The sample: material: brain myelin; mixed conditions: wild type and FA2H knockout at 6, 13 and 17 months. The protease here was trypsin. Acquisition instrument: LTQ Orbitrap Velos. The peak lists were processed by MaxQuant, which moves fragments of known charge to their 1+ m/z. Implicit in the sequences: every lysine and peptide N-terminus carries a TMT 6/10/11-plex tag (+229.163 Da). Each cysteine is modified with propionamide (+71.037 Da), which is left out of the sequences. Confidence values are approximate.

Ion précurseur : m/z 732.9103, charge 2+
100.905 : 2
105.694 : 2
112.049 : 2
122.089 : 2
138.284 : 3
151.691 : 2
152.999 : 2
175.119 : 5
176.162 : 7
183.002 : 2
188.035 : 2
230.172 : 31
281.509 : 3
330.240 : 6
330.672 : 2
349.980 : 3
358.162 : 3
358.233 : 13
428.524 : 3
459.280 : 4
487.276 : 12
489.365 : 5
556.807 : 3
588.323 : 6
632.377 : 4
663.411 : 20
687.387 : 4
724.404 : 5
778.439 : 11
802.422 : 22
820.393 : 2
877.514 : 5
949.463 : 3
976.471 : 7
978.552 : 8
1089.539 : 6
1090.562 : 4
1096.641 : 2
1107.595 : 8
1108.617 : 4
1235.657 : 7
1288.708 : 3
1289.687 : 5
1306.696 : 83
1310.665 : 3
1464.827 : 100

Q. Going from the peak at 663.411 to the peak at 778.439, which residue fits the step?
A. The peaks are 115.028 apart, matching aspartate (D) with residue mass 115.027.

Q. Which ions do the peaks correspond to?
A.
  489.365 y2
  663.411 y3
  778.439 y4
  877.514 y5
  978.552 y6
  1107.595 y7
  358.233 b1
  487.276 b2
  588.323 b3
  687.387 b4
  802.422 b5
  976.471 b6
  1089.539 b7
  1090.562 y7-NH3
  330.240 a1
  459.280 a2
  724.404 p-NH3 2+
  1464.827 p
  230.172 whole tag

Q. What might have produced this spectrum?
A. QETVDCLK (almost certain, 99%)

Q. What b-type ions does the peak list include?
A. b1, b2, b3, b4, b5, b6 and b7.

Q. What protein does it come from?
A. Calcium/calmodulin-dependent protein kinase type II subunit alpha (Camk2a, P11798), residues 284 to 291; number of other genes with the same peptide: 1.

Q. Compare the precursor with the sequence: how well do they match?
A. Theory gives m/z 732.9103; the error is then +0.1 ppm.